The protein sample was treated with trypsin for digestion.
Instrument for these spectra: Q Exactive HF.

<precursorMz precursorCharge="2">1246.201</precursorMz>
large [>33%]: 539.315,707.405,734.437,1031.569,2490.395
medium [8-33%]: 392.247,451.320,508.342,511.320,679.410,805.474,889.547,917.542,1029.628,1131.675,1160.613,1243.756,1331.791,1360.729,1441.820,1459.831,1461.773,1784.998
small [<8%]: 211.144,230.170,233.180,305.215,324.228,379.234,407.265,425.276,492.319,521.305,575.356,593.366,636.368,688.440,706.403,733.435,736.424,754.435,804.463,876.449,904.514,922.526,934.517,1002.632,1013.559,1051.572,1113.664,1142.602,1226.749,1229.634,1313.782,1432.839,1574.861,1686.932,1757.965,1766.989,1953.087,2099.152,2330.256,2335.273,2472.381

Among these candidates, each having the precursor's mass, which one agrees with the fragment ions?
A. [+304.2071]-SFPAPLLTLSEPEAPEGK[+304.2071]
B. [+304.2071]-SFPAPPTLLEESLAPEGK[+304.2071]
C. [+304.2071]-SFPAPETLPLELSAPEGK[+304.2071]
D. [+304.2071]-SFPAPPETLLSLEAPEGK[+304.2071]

A, which is [+304.2071]-SFPAPLLTLSEPEAPEGK[+304.2071]. b and y ions matched to peaks: 22 for A, 13 for B, 13 for C and 14 for D.

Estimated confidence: very high, 99%
Matched peaks:
1031.569,y7
734.437,y4
707.405,b4
539.315,b2
805.474,y5
392.247,b1
917.542,b6
508.342,y2
1131.675,b8
679.410,a4
1784.998,y14
511.320,a2
1461.773,y11
1360.729,y10
1160.613,y8
1331.791,b10
451.320,y1
889.547,a6
521.305,b2-H2O
1113.664,b8-H2O
1953.087,y16
305.215,intact tag
1226.749,b9-H2O
1757.965,b14
1686.932,b13
1574.861,y12
1142.602,y8-H2O
636.368,b3
1013.559,y7-H2O
1313.782,b10-H2O
934.517,y6
492.319,int PAPLL
379.234,int PAPL
1229.634,y9-H2O
324.228,int PLL
804.463,b5
425.276,int PLLT
1766.989,y14-H2O
593.366,int PAPLLT
211.144,int PL